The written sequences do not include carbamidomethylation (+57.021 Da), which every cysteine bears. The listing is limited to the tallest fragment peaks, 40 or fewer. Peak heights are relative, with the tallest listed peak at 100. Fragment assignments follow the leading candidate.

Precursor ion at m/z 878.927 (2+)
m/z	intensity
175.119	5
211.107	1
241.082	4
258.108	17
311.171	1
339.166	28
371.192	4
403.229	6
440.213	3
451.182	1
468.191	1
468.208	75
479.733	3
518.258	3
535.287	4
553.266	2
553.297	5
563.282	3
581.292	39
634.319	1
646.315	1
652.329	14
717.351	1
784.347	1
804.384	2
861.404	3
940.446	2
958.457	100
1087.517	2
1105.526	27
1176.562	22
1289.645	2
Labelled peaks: 175.119 (y1 +R); 403.229 (y3 +VE); 518.258 (y4 +D); 646.315 (y5 +Q); 717.351 (y6 +A); 804.384 (y7 +S); 861.404 (y8 +G); 958.457 (y9 +P); 479.733 (y9++); 1105.526 (y10 +F); 553.266 (y10++); 1176.562 (y11 +A); 1289.645 (y12 +L); 211.107 (b2 +(pyro)-QV); 339.166 (b3 +Q); 468.208 (b4 +E); 581.292 (b5 +L); 652.329 (b6 +A); 940.446 (y9-H2O); 1087.517 (y10-H2O); 451.182 (b4-NH3); 563.282 (b5-H2O); 634.319 (b6-H2O); 311.171 (a3); 440.213 (a4); 553.297 (a5); 258.108 (internal QE); 371.192 (internal QEL)
Match: (pyro)-QVQELAFPGSAQDVER
Confidence: high, 99%
Formula: C76H117N21O27
Bonds covered: 13 of 15
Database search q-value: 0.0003
Measured neutral mass: 1755.839 Da

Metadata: Sample organism: Glycine max. The sample: material: seed (soy ingredient); extract: Tris-HCl urea DTT PVPP buffer, tryptic digest. The proteins underwent trypsin digestion. Spectra were acquired by HCD fragmentation; the instrument was Q Exactive.